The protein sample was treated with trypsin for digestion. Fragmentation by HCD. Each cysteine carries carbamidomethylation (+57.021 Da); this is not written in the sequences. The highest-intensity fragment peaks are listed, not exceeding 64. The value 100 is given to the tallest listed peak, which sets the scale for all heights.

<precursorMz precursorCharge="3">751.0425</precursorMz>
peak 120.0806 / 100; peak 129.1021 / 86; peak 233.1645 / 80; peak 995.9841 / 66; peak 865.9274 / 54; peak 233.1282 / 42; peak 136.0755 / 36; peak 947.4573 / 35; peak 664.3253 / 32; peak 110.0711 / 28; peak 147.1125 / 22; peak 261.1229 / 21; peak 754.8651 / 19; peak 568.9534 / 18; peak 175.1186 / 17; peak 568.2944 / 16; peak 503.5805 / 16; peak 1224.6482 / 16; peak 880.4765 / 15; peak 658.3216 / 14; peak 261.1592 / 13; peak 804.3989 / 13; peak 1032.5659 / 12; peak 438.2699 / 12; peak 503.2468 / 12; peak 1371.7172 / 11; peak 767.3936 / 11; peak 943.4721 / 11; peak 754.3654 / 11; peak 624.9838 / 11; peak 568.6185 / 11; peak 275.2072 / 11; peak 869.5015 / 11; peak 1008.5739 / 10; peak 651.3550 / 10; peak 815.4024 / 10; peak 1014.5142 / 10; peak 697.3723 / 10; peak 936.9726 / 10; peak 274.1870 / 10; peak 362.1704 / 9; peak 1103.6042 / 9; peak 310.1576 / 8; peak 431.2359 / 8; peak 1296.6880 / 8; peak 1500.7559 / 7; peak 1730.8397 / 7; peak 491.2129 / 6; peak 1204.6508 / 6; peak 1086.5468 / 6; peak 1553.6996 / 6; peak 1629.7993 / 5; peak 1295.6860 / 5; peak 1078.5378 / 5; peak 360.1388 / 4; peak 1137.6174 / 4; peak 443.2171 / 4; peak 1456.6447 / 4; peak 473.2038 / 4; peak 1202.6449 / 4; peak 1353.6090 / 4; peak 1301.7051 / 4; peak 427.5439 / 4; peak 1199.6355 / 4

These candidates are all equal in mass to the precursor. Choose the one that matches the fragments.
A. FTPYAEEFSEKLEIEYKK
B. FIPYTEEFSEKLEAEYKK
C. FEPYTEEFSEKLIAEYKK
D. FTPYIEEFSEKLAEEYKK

B, that is, FIPYTEEFSEKLEAEYKK. b and y ions matched in the spectrum: 3 for A, 17 for B, 3 for C and 12 for D.

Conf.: 99%
Fragment assignments: 120.0806 -> immonium F, 129.1021 -> y1-H2O, 136.0755 -> immonium Y, 147.1125 -> y1, 233.1282 -> internal PY-CO, 233.1645 -> a2, 261.1229 -> internal PY, 261.1592 -> b2, 275.2072 -> y2, 360.1388 -> internal TEE, 362.1704 -> internal PYT, 438.2699 -> y3, 491.2129 -> internal PYTE, 664.3253 -> y16+++, 767.3936 -> y6, 815.4024 -> y13++, 865.9274 -> y14++, 880.4765 -> y7, 947.4573 -> y15++, 995.9841 -> y16++, 1008.5739 -> y8, 1137.6174 -> y9, 1224.6482 -> y10, 1371.7172 -> y11, 1500.7559 -> y12, 1629.7993 -> y13, 1730.8397 -> y14